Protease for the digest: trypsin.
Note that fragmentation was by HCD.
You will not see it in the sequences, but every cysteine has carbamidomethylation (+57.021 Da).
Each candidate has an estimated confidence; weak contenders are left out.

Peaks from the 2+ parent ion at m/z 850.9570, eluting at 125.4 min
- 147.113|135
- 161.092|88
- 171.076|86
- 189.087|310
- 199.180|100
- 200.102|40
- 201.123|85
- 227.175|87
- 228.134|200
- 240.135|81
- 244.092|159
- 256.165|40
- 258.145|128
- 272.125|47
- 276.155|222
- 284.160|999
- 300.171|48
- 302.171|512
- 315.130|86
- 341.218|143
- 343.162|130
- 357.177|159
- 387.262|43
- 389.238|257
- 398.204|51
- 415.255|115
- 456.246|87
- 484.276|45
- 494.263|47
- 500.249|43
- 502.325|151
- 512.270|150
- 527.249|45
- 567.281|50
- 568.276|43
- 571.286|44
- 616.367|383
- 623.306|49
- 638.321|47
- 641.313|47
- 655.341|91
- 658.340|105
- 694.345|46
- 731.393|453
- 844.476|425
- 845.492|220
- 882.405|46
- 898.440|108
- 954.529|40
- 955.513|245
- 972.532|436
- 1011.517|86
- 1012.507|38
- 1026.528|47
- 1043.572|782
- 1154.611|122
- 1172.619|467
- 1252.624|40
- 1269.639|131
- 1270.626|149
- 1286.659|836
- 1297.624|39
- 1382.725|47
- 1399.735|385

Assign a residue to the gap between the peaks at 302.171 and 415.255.
They sit 113.084 apart, and that matches leucine or isoleucine (L/I) (residue mass 113.084).

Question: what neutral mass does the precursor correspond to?
Neutral mass: 1699.899 Da; formula: (m/z − 1.00728) × 2.

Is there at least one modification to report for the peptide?
No, none.

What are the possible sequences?
TSILNEAQLDNLLEK
Chance of being right: 0.99

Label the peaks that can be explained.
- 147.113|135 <y1>
- 161.092|88 <a2>
- 171.076|86 <b2-H2O>
- 189.087|310 <b2>
- 199.180|100 <internal-IL-CO>
- 200.102|40 <internal-AQ>
- 201.123|85 <internal-SI>
- 227.175|87 <internal-IL>
- 228.134|200 <internal-LN>
- 240.135|81 <?>
- 244.092|159 <internal-NE>
- 256.165|40 <?>
- 258.145|128 <y2-H2O>
- 272.125|47 <?>
- 276.155|222 <y2>
- 284.160|999 <b3-H2O>
- 300.171|48 <?>
- 302.171|512 <b3>
- 315.130|86 <internal-NEA>
- 341.218|143 <internal-ILN>
- 343.162|130 <internal-LDN>
- 357.177|159 <internal-LNE>
- 387.262|43 <a4>
- 389.238|257 <y3>
- 398.204|51 <?>
- 415.255|115 <b4>
- 456.246|87 <internal-LDNL>
- 484.276|45 <?>
- 494.263|47 <?>
- 500.249|43 <?>
- 502.325|151 <y4>
- 512.270|150 <b5-NH3>
- 527.249|45 <?>
- 567.281|50 <?>
- 568.276|43 <?>
- 571.286|44 <?>
- 616.367|383 <y5>
- 623.306|49 <?>
- 638.321|47 <?>
- 641.313|47 <b6-NH3>
- 655.341|91 <?>
- 658.340|105 <b6>
- 694.345|46 <?>
- 731.393|453 <y6>
- 844.476|425 <y7>
- 845.492|220 <?>
- 882.405|46 <?>
- 898.440|108 <?>
- 954.529|40 <y8-H2O>
- 955.513|245 <y8-NH3>
- 972.532|436 <y8>
- 1011.517|86 <?>
- 1012.507|38 <?>
- 1026.528|47 <?>
- 1043.572|782 <y9>
- 1154.611|122 <y10-H2O>
- 1172.619|467 <y10>
- 1252.624|40 <?>
- 1269.639|131 <y11-NH3>
- 1270.626|149 <?>
- 1286.659|836 <y11>
- 1297.624|39 <?>
- 1382.725|47 <y12-NH3>
- 1399.735|385 <y12>

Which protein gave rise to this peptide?
KAP NTPase domain-containing protein (Bd0194, Q6MR98, Bdellovibrio bacteriovorus), residues 681 to 695.

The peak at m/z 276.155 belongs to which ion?
At m/z 276.155 the ion is y2, which denotes the last 2 residues (EK), charge 1+.